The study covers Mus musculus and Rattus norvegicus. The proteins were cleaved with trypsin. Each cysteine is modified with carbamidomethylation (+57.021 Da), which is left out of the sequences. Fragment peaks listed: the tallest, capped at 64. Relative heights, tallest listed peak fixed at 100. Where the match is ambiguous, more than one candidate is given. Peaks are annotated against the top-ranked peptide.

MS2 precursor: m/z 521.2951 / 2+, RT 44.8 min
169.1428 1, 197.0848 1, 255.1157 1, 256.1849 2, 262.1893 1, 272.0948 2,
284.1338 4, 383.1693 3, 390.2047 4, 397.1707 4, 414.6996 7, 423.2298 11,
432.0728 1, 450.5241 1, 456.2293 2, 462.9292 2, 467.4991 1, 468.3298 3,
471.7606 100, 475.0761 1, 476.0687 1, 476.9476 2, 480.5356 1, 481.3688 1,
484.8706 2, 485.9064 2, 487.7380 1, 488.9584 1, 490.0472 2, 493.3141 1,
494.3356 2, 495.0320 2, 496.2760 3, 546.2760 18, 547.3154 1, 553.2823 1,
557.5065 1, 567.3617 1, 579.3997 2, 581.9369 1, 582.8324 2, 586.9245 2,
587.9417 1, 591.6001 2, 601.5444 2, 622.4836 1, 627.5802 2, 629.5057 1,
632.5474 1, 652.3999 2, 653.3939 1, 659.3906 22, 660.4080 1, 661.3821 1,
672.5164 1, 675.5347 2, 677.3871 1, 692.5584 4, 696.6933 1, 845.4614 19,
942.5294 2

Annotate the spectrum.
y3 +QSR at 390.2047, y5 +LK(fo) at 659.3906, y6 +W at 845.4614, y6(2+) at 423.2298, y7 +P at 942.5294, y7(2+) at 471.7606, b4 at 496.2760, b5 +K(fo) at 652.3999, internal-PW at 284.1338, b5 13C at 653.3939

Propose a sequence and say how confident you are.
VPWLK(fo)QSR
Posterior probability: 85%
Close rivals: another sequence or form (15%)

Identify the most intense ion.
Ion: y7(2+). m/z: 471.7606. Corresponds to the last 7 residues (PWLKQSR), charge 2+.

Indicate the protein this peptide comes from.
Myelin basic protein (Mbp, P02688, Rattus norvegicus), residues 60 to 67 (other genes whose proteins hold it: 1).

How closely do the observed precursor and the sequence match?
The calculated value is m/z 521.2956, and the resulting error is -1.0 ppm.

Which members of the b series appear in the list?
b4 and b5.